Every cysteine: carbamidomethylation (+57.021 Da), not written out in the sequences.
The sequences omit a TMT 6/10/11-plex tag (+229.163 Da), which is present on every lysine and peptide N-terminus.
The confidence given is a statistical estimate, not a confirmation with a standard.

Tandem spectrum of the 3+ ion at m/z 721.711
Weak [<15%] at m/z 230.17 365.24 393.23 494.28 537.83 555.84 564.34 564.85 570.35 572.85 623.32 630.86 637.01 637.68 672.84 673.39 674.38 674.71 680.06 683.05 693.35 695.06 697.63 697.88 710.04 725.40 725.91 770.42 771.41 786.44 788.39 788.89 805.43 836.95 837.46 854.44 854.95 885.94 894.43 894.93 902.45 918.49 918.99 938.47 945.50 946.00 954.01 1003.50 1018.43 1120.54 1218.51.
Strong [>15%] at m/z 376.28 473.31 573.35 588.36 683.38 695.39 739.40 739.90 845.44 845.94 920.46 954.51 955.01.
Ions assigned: {"y1": 376.28, "y3": 588.36, "y4^2": 473.31, "y5^2": 537.83, "y6^2": 573.35, "y7^2": 630.86, "b1": 393.23, "b2": 494.28, "b3": 623.32, "b6": 1018.43, "b8": 1218.51, "b9^2": 788.39, "b11^2": 894.43, "y3-H2O": 570.35, "y6-H2O^2": 564.34, "y10-H3PO4^2": 786.44, "y11-H3PO4^2": 836.95, "b5-H3PO4": 805.43, "b6-H3PO4": 920.46, "b8-H3PO4": 1120.54, "b9-H3PO4^2": 739.40, "b11-H3PO4^2": 845.44, "a1": 365.24, "cleaved tag": 230.17, "y6-H2O^2 13C": 564.85, "b9-H3PO4^2 13C": 739.90, "b9^2 13C": 788.89, "y11-H3PO4^2 13C": 837.46, "b11-H3PO4^2 13C": 845.94, "b11^2 13C": 894.93}
Proposed peptide: YTES[+79.9663]IDAEKPDK
Estimated confidence: 99%
Alternative assignments: n/a
Formula: C84[13C]12H155N17[15N]3O33P
Share of listed intensity explained: 64%
Bonds covered: 9 of 11
Precursor neutral mass: 2162.111 Da

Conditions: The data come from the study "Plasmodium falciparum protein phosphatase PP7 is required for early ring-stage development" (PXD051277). The material is from Plasmodium falciparum 3D7. Proteolysis: trypsin. MS instrument: Orbitrap Eclipse | fragmentation: CID.